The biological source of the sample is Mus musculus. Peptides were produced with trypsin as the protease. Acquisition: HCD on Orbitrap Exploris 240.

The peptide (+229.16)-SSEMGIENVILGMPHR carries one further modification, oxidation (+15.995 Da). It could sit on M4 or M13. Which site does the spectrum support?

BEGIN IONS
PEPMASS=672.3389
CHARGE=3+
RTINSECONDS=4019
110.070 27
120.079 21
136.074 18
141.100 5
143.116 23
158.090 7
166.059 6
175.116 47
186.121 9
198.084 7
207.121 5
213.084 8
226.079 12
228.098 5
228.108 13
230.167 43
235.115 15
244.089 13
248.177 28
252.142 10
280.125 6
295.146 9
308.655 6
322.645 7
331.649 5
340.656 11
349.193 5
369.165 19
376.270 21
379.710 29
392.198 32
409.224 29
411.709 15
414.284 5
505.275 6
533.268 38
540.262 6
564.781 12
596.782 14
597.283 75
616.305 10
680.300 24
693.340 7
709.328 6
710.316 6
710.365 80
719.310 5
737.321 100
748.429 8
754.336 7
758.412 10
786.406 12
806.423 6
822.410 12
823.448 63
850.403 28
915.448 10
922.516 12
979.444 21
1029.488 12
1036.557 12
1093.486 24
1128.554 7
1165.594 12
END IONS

Take y5 at 597.283, y6 at 710.365 and b5 at 737.321: this evidence fits M4 and not M13. M4 is the modified position, so the peptide reads (+229.16)-SSEM(+15.99)GIENVILGMPHR.

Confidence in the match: high, 99%
Identified fragments: 110.070 is immonium H; 158.090 is y1-NH3; 175.116 is y1; 207.121 is internal PH-CO; 226.079 is internal EN-H2O; 230.167 is cleaved tag; 235.115 is internal PH; 244.089 is internal EN; 295.146 is y2-NH3; 392.198 is y3-NH3; 409.224 is y3; 505.275 is a3; 533.268 is b3; 540.262 is y4; 597.283 is y5; 616.305 is b4-CH4SO; 680.300 is b4; 693.340 is y6-NH3; 709.328 is a5; 710.365 is y6; 719.310 is b5-H2O; 737.321 is b5; 786.406 is b6-CH4SO; 806.423 is y7-NH3; 822.410 is a6; 823.448 is y7; 850.403 is b6; 915.448 is b7-CH4SO; 922.516 is y8; 979.444 is b7; 1029.488 is b8-CH4SO; 1036.557 is y9; 1093.486 is b8; 1128.554 is b9-CH4SO; 1165.594 is y10